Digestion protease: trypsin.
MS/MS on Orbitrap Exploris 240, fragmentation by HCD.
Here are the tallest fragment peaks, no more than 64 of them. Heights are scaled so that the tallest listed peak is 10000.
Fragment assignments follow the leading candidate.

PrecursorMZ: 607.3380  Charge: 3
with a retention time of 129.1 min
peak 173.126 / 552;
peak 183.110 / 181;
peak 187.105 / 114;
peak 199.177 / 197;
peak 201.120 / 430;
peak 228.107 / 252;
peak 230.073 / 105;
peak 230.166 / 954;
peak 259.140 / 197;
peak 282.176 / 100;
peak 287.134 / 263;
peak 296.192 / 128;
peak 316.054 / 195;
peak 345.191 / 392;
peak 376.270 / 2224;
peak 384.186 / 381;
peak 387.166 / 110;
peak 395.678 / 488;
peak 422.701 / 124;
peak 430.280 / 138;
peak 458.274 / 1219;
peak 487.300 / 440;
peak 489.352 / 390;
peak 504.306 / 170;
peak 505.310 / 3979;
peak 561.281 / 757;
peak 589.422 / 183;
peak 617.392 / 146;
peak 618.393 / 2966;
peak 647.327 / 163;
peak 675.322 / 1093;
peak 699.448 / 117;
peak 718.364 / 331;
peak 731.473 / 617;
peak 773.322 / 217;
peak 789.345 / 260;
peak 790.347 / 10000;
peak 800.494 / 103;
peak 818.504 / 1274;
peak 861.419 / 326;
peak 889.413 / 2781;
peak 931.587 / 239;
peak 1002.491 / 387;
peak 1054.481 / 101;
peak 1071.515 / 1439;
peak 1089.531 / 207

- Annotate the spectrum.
  173.13  int(LS-CO)
183.11  int(LS-H2O)
201.12  int(LS)
230.07  int(ND)
230.17  tag ion
345.19  b1
376.27  y1
430.28  a2
458.27  b2
487.30  y2-H2O
505.31  y2
561.28  b3
618.39  y3
647.33  a4
675.32  b4
731.47  y4
773.32  b5-NH3
790.35  b5
800.49  y5-H2O
818.50  y5
861.42  a6
889.41  b6
931.59  y6
1002.49  b7
1071.52  b8-H2O
1089.53  b8

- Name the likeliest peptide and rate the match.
  [TMT6plex]-DICNDVLSLLEK[TMT6plex]
Confidence: secure

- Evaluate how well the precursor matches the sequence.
  The computed m/z is 607.3462; the error is therefore -13.5 ppm.

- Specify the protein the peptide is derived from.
  14-3-3 protein zeta/delta (Ywhaz, P63101), residues 92 to 103.

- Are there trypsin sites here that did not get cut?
  Count: 0.